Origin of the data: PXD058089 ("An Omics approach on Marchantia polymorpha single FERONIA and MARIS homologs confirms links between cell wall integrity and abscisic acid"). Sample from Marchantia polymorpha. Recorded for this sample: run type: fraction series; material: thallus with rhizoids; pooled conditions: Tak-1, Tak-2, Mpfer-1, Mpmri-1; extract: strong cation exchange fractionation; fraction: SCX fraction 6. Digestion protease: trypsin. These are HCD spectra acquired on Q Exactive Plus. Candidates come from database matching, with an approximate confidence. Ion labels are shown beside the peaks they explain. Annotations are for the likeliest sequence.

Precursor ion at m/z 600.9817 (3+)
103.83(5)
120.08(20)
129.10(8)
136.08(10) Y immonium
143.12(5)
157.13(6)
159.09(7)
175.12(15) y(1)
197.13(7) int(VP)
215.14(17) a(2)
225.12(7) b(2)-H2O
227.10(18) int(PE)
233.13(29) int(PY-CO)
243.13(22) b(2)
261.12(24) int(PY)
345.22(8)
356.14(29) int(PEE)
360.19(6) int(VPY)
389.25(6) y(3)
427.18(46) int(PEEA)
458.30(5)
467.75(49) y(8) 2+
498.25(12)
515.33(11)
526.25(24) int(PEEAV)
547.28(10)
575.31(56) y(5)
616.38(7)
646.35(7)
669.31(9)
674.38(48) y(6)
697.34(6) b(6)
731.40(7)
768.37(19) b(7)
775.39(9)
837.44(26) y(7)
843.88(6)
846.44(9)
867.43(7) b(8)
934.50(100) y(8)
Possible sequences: {"ELVPEEAVPYVGETLR": 0.99}
PTMs: none | Chemical formula: C81H129N19O27 | Error: -4.0 ppm | Intensity explained: 79% | Bonds covered: 9 of 15 | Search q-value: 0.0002 | Neutral mass: 1799.923 Da